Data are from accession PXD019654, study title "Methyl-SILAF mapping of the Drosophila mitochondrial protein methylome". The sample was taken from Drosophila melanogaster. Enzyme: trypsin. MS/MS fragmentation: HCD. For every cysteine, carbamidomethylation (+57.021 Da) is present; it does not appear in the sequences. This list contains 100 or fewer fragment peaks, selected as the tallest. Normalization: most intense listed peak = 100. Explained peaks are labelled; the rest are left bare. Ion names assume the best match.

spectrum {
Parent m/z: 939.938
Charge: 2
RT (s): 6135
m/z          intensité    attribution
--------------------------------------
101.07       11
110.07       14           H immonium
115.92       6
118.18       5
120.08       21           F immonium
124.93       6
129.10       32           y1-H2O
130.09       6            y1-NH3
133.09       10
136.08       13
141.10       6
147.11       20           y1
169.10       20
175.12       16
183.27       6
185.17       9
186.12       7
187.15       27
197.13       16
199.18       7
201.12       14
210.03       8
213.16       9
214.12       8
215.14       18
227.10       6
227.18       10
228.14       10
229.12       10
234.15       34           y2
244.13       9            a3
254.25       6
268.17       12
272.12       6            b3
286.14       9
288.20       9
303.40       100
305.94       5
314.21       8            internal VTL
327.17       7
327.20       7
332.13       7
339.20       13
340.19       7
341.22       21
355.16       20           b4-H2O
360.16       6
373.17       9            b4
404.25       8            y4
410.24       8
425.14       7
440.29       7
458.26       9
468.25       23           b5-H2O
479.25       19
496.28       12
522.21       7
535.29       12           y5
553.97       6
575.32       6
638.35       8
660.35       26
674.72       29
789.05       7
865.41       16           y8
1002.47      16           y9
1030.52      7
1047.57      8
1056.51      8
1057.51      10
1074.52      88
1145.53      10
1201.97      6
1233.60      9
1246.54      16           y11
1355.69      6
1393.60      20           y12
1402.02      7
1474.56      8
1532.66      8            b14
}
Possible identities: {"N[+0.9840]GVTLFDEHSNEMGISK": "98%"}
Mods: deamidation on N1
Monoisotopic mass: 1877.8465 Da
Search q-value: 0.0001
Organism: Drosophila melanogaster
Precursor neutral mass: 1877.861 Da
Order taken from the database: N1-V3, D7-E8, S10-E12